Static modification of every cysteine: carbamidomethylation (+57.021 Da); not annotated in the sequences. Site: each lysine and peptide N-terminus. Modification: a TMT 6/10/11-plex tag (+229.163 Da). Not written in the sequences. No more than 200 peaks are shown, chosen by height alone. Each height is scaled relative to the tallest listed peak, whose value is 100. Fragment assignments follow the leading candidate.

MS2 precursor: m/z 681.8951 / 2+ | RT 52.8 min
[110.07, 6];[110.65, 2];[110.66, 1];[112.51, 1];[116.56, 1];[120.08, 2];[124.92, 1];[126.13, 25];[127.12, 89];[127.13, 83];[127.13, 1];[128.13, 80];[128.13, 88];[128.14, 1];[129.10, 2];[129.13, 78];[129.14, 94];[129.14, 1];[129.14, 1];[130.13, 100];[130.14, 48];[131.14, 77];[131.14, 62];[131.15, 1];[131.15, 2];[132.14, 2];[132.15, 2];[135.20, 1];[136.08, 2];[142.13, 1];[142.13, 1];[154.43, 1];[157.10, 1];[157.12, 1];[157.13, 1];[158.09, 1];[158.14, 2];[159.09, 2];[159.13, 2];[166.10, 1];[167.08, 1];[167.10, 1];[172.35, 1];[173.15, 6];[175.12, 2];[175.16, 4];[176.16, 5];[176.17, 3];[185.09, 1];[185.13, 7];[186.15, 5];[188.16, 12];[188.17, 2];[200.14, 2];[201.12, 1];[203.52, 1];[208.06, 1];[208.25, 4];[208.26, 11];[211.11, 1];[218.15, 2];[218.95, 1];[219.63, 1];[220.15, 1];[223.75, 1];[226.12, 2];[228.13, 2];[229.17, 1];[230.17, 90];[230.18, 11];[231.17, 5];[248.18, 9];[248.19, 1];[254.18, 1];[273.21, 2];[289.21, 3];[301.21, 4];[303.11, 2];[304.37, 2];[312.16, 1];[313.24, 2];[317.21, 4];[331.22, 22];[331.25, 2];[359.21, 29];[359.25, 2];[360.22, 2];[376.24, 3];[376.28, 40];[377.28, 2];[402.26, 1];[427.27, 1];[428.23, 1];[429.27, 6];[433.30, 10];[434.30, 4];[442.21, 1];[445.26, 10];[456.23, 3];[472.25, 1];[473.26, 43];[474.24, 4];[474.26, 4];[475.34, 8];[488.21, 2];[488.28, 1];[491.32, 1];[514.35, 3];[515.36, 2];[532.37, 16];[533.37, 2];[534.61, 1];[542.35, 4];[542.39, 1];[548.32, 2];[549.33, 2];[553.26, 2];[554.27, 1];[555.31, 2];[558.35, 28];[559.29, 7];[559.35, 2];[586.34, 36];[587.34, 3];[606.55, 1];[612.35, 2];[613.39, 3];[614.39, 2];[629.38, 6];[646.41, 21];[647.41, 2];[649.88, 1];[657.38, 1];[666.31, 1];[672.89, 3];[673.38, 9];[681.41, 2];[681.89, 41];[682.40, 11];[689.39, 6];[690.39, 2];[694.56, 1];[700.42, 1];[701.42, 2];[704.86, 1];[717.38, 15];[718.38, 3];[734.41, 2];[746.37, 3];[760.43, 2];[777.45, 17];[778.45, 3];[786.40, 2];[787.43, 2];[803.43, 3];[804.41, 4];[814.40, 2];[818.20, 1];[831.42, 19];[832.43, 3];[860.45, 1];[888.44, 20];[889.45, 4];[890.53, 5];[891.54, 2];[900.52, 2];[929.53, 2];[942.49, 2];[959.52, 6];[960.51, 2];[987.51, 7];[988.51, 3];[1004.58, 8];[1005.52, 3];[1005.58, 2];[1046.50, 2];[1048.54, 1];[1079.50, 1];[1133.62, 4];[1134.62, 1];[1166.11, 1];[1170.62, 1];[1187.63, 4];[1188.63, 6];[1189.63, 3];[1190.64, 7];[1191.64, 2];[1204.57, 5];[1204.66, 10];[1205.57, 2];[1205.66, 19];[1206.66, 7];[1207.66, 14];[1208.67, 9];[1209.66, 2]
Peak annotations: y_1 = 376.28, y_2 = 475.34, y_3 = 532.37, y_4 = 646.41, y_5 = 777.45, y_6 = 890.53, y_7 = 1004.58, b_1 = 359.21, b_2 = 473.26, b_3 = 586.34, b_4 = 717.38, b_5 = 831.42, b_6 = 888.44, b_7 = 987.51, y_1-NH3 = 359.25, y_3-H2O = 514.35, y_4-NH3 = 629.38, y_5-NH3 = 760.43, b_2-NH3 = 456.23, b_5-NH3 = 814.40, a_1 = 331.22, a_2 = 445.26, a_3 = 558.35, a_4 = 689.39, a_5 = 803.43, a_6 = 860.45, a_7 = 959.52, precursor-H2O++ = 672.89, precursor-NH3++ = 673.38, precursor++ = 681.89, internal GV-CO = 129.10, internal GV = 157.10, internal NL-CO = 200.14, internal NL = 228.13, internal MNG = 303.11, cleaved tag = 230.17, reporter ion = 126.13, reporter ion = 127.12, reporter ion = 127.13, reporter ion = 127.13, reporter ion = 128.13, reporter ion = 128.13, reporter ion = 128.14, reporter ion = 129.13, reporter ion = 129.14, reporter ion = 129.14, reporter ion = 129.14, reporter ion = 130.13, reporter ion = 130.14, reporter ion = 131.14, reporter ion = 131.14, reporter ion = 131.15, reporter ion = 131.15, cleaved tag 13C = 231.17, b_1 13C = 360.22, y_1 13C = 377.28, b_2 13C = 474.26, y_3-H2O 13C = 515.36, y_3 13C = 533.37, a_3 13C = 559.35, b_3 13C = 587.34, y_4 13C = 647.41, precursor++ 13C = 682.40, a_4 13C = 690.39, b_4 13C = 718.38, y_5 13C = 778.45, b_5 13C = 832.43, b_6 13C = 889.45, y_6 13C = 891.54, b_7 13C = 988.51, y_7 13C = 1005.58
Call: ENLMNGVK
Confidence: 0.99
PTMs: only the fixed ones
Formula: C53[13C]8H105N13[15N]2O17S
Calculated monoisotopic mass: 1361.7743 Da
Bond coverage: 7 of 7
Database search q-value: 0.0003
From protein: Sulfotransferase 1E1 (SULT1E1, P49888)
Residues: 86-93
Species: Homo sapiens
Observed mass: 1361.776 Da
Order not fixed by the main ion series: none

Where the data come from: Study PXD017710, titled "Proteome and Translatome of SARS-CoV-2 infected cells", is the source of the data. Organism of origin: Homo sapiens. Recorded for this sample: run type: fraction series; material: cells; fraction: 5. The proteins had been digested by trypsin. Data were collected with HCD fragmentation on Q Exactive HF.